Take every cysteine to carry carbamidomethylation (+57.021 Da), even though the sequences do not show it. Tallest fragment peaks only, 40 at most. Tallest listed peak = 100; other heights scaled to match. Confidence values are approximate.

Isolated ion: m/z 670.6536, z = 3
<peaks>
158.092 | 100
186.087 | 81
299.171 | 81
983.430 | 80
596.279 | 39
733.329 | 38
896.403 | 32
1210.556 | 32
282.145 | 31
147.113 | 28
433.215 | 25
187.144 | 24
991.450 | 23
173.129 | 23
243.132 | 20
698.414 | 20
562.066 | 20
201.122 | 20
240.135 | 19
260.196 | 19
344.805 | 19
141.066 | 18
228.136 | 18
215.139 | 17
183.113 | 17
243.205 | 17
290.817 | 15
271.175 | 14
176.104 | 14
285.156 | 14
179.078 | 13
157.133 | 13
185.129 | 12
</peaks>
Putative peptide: NALEAMGLNLSYHYSNGR
Match confidence: 90%
Modifications: none | Precursor mass error: -1.8 ppm | Cleavages seen: 8 of 17 | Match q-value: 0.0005 | Species: Helicobacter pylori | Observed mass: 2008.939 Da | Residues the ladder does not order: N1-A2, E4-L8, N9-L10, S15-R18
Fragment annotation:
<peaks>
158.092 | 100 [a(2)]
186.087 | 81 [b(2)]
299.171 | 81 [b(3)]
983.430 | 80 [y(8)]
596.279 | 39 [y(5)]
733.329 | 38 [y(6)]
896.403 | 32 [y(7)]
1210.556 | 32 [y(10)]
282.145 | 31 [b(3)-NH3]
147.113 | 28 [unknown]
433.215 | 25 [y(4)]
187.144 | 24 [unknown]
991.450 | 23 [unknown]
173.129 | 23 [internal LS-CO]
243.132 | 20 [internal LE]
698.414 | 20 [unknown]
562.066 | 20 [unknown]
201.122 | 20 [internal LS]
240.135 | 19 [unknown]
260.196 | 19 [unknown]
344.805 | 19 [unknown]
141.066 | 18 [unknown]
228.136 | 18 [internal LN]
215.139 | 17 [internal LE-CO]
183.113 | 17 [internal LS-H2O]
243.205 | 17 [unknown]
290.817 | 15 [unknown]
271.175 | 14 [a(3)]
176.104 | 14 [unknown]
285.156 | 14 [internal GLN]
179.078 | 13 [unknown]
157.133 | 13 [internal AL-CO]
185.129 | 12 [internal AL]
</peaks>

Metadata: Recorded for this sample: organism: Helicobacter pylori. The digestion used trypsin.